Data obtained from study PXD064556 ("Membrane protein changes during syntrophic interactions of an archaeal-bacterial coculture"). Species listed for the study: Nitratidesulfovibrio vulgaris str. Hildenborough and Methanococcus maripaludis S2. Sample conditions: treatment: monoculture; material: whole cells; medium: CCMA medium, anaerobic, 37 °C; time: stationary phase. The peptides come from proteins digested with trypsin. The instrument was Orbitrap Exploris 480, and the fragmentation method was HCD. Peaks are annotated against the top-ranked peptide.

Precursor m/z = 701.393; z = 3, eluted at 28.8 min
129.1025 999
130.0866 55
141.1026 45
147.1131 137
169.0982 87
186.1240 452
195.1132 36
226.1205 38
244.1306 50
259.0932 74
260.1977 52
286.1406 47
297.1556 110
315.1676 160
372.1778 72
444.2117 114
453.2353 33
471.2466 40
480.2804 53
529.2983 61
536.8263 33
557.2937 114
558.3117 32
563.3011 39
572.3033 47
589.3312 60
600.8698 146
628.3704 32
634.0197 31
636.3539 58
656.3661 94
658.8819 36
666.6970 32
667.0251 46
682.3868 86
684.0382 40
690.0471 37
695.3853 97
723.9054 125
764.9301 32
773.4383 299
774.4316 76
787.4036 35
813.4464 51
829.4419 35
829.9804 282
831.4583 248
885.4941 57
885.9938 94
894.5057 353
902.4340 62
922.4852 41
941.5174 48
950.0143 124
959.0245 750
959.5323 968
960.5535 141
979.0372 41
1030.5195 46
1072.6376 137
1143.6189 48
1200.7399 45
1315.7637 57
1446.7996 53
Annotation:
147.1131,y1
260.1977,y2
589.3312,y5
831.4583,y7
480.2804,y8^2+
1072.6376,y9
536.8263,y9^2+
1200.7399,y10
600.8698,y10^2+
1315.7637,y11
1446.7996,y12
723.9054,y12^2+
773.4383,y13^2+
829.9804,y14^2+
894.5057,y15^2+
959.0245,y16^2+
682.3868,y17^3+
186.1240,b2
315.1676,b3
444.2117,b4
557.2937,b5
656.3661,b6
787.4036,b7
902.4340,b8
1030.5195,b9
1143.6189,b10
572.3033,b10^2+
636.3539,b11^2+
129.1025,y1-18
130.0866,y1-17
813.4464,y7-18
764.9301,y13-17^2+
885.4941,y15-18^2+
885.9938,y15-17^2+
950.0143,y16-18^2+
169.0982,b2-17
297.1556,b3-18
563.3011,b10-18^2+
529.2983,a5
628.3704,a6
695.3853,prec-18^3+
244.1306,internal-DK
259.0932,internal-EE
372.1778,internal-EEI
471.2466,internal-EEIV
959.5323,y16^2+ M+1
Candidates, best first:
#1 GKEEIVMDKIKELNNTLK 99%
Monoisotopic mass: 2101.1453 Da | Bonds covered: 14 of 17 | Taxon: Methanococcus maripaludis | Precursor neutral mass: 2101.157 Da